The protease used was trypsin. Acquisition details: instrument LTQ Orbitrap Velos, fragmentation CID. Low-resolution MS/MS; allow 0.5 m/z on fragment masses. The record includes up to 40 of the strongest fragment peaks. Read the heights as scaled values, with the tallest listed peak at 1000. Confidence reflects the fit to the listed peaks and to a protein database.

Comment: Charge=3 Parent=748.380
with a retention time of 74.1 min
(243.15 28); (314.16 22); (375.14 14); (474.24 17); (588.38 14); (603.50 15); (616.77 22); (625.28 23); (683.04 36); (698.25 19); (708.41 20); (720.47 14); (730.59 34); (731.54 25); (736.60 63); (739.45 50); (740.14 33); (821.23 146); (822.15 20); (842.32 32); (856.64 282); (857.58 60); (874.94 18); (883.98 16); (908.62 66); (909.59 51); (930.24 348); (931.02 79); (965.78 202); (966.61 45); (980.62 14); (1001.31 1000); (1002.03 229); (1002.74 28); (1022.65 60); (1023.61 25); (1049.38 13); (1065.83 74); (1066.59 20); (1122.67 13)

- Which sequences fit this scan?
  1. LEAAFAYITESSSYIAHELK (confidence 99%)

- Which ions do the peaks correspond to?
  314.16: b3
683.04: y12 2+
730.59: y13-H2O 2+
739.45: y13 2+
821.23: y14 2+
856.64: y15 2+
930.24: y16 2+
965.78: y17 2+
1001.31: y18 2+
1065.83: y19 2+

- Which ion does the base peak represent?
  The ion observed at m/z 1001.31 is y18 2+. It represents the last 18 residues (AAFAYITESSSYIAHELK), charge 2+.